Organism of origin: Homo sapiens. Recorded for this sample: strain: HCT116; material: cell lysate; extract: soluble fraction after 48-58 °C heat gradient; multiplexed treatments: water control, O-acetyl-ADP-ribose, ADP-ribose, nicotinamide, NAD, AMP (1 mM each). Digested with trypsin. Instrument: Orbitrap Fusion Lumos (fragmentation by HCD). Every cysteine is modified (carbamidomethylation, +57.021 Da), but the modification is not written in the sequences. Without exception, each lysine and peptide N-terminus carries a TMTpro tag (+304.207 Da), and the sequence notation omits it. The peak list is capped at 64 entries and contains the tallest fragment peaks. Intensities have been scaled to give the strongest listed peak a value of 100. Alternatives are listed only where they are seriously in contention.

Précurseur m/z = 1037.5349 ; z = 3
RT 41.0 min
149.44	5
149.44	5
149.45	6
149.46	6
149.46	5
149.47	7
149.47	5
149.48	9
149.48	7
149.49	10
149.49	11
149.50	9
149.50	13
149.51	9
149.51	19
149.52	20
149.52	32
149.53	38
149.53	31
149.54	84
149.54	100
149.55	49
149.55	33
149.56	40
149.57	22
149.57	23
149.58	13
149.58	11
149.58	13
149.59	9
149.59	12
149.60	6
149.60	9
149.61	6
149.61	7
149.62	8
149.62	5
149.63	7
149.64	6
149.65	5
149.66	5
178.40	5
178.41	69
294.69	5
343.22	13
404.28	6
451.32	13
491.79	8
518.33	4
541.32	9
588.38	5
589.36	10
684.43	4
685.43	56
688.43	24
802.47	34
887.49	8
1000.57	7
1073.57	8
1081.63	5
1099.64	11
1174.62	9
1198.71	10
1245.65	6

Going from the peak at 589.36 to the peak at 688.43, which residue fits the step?
The interval measures 99.07 and matches valine (V), residue mass 99.07.

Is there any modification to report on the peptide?
Yes. The peptide carries the following: oxidation on M10 and oxidation on M13.

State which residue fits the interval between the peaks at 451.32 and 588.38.
Gap of 137.06 observed, consistent with residue mass 137.06 for histidine (H).

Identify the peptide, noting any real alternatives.
1) VNAVNPTVVM[Oxidation]TSM[Oxidation]GQATWSDPHK (secure)

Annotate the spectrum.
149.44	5 unknown
149.44	5 unknown
149.45	6 unknown
149.46	6 unknown
149.46	5 unknown
149.47	7 unknown
149.47	5 unknown
149.48	9 unknown
149.48	7 unknown
149.49	10 unknown
149.49	11 unknown
149.50	9 unknown
149.50	13 unknown
149.51	9 unknown
149.51	19 unknown
149.52	20 unknown
149.52	32 unknown
149.53	38 unknown
149.53	31 unknown
149.54	84 unknown
149.54	100 unknown
149.55	49 unknown
149.55	33 unknown
149.56	40 unknown
149.57	22 unknown
149.57	23 unknown
149.58	13 unknown
149.58	11 unknown
149.58	13 unknown
149.59	9 unknown
149.59	12 unknown
149.60	6 unknown
149.60	9 unknown
149.61	6 unknown
149.61	7 unknown
149.62	8 unknown
149.62	5 unknown
149.63	7 unknown
149.64	6 unknown
149.65	5 unknown
149.66	5 unknown
178.40	5 unknown
178.41	69 unknown
294.69	5 y2++
343.22	13 y3++
404.28	6 b1
451.32	13 y1
491.79	8 unknown
518.33	4 b2
541.32	9 unknown
588.38	5 y2
589.36	10 b3
684.43	4 unknown
685.43	56 y3
688.43	24 b4
802.47	34 b5
887.49	8 y5
1000.57	7 b7
1073.57	8 y6
1081.63	5 b8-H2O
1099.64	11 b8
1174.62	9 y7
1198.71	10 b9
1245.65	6 y8

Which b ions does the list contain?
b1, b2, b3, b4, b5, b7, b8 and b9.

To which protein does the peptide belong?
L-xylulose reductase (DCXR, Q7Z4W1), residues 174 to 196.